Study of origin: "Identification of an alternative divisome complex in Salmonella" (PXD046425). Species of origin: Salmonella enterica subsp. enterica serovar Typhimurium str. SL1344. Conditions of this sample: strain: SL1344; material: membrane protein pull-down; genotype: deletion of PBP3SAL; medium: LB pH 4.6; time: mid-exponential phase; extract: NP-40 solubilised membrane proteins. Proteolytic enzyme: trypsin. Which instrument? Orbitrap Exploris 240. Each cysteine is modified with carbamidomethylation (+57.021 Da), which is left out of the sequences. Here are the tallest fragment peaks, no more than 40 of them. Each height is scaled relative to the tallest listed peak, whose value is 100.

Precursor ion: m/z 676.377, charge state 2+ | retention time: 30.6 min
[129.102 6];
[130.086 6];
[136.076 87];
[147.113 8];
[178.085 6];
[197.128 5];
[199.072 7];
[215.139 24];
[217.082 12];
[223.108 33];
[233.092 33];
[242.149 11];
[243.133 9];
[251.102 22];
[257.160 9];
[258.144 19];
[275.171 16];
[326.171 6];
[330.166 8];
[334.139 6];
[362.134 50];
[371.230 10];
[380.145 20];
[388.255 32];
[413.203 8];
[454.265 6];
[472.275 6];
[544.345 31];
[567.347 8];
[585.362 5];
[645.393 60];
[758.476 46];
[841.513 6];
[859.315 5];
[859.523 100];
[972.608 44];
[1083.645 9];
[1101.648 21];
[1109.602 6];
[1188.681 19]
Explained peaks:
147.113  y1
275.171  y2
388.255  y3
544.345  y5
645.393  y6
758.476  y7
859.523  y8
972.608  y9
1101.648  y10
1188.681  y11
251.102  b2
380.145  b3
129.102  y1-H2O
130.086  y1-NH3
257.160  y2-H2O
258.144  y2-NH3
371.230  y3-NH3
841.513  y8-H2O
1083.645  y10-H2O
233.092  b2-H2O
362.134  b3-H2O
223.108  a2
197.128  LT-H2O internal
199.072  SE-H2O internal
215.139  LT internal
217.082  SE internal
242.149  LQ internal
243.133  EL internal
330.166  SEL internal
136.076  immonium Y
Peptide call: YSELTLTGVLQK, 99%
Modifications: none; Chemical formula: C61H102N14O20; Theoretical neutral mass: 1350.7395 Da; Explained intensity: 92%; Backbone bonds with an ion: 10 of 11; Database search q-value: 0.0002; Observed mass: 1350.739 Da; Order not shown by the fragments: G8-V9